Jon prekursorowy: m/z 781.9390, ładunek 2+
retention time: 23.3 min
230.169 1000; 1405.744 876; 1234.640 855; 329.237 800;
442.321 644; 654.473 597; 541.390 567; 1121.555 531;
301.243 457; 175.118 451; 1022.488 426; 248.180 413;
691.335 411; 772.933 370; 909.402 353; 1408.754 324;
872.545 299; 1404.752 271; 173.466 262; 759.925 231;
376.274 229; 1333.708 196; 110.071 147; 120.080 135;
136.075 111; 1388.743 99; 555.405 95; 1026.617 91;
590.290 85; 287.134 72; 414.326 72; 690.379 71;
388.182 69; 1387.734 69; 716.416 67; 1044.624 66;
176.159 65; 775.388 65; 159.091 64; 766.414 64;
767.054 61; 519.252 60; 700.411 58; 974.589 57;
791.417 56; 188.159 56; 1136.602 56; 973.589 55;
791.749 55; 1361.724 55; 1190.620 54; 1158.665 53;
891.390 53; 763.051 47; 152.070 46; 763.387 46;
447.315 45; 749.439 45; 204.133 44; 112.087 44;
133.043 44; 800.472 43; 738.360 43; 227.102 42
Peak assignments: 175.118 y1 +R; 519.252 y4 +NTE; 590.290 y5 +A; 691.335 y6 +T; 909.402 y7 +W[+31.9898]; 1022.488 y8 +L; 1121.555 y9 +V; 1234.640 y10 +I; 329.237 b1 +[+229.1629]-V; 442.321 b2 +I; 541.390 b3 +V; 654.473 b4 +L; 872.545 b5 +W[+31.9898]; 973.589 b6 +T; 1044.624 b7 +A; 1158.665 b8 +N; 287.134 y2-NH3; 388.182 y3-NH3; 891.390 y7-H2O; 1026.617 b7-H2O; 301.243 a1; 414.326 a2; 772.933 parent-H2O(2+); 112.087 imm(R-NH3); 159.091 imm(W); 230.169 cleaved tag; 974.589 b6+i
Match: [+229.1629]-VIVLW[+31.9898]TANTER (0.90)
Mods: a TMT 6/10/11-plex tag on the N-terminus and dioxidation on W5
Monoisotopic mass: 1561.8667 Da
Explained intensity: 65%
Taxon: Chaetomium thermophilum
Order not fixed by the main ion series: T9-E10

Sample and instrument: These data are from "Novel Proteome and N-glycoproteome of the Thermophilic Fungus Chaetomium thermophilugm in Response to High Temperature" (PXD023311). Sample source (organism): Thermochaetoides thermophila. Recorded for this sample: strain: CGMCC 3.17990; material: mycelium; medium: CCM medium; time: 3 days growth; temperature: 30, 50 and 55 °C mixed in one TMT set; fraction: 3. The digestion used trypsin. Acquisition details: instrument Q Exactive Plus, fragmentation HCD.